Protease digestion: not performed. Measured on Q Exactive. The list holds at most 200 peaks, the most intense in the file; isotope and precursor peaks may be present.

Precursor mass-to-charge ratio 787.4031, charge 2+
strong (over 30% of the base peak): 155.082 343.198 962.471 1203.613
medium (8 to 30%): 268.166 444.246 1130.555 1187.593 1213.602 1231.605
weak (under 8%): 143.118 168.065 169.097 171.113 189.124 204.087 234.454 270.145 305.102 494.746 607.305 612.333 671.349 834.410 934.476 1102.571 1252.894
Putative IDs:
- KQREEYQPATPGLG	90%
Modified residues: none | Chemical formula: C68H108N20O23 | Theoretical neutral mass: 1572.7896 Da | Mass error: +1.3 ppm | Share of listed intensity explained: 87% | Bond coverage: 6 of 13 | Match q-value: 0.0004 | Source protein: Transmembrane emp24 domain-containing protein 9 (Tmed9, Q99KF1) | Order taken from the database: K1-E5, P8-A9, P11-G12, L13-G14
Fragment assignments: 189.124 y2, 343.198 y4, 444.246 y5, 612.333 y7, 671.349 b5, 834.410 b6, 962.471 b7, 1130.555 b9, 1231.605 b10, 171.113 y2-H2O, 1213.602 b10-H2O, 607.305 b10-H2O^2, 934.476 a7, 1102.571 a9, 1203.613 a10, 155.082 int. PG, 169.097 int. PA, 268.166 int. PGL, 270.145 int. PAT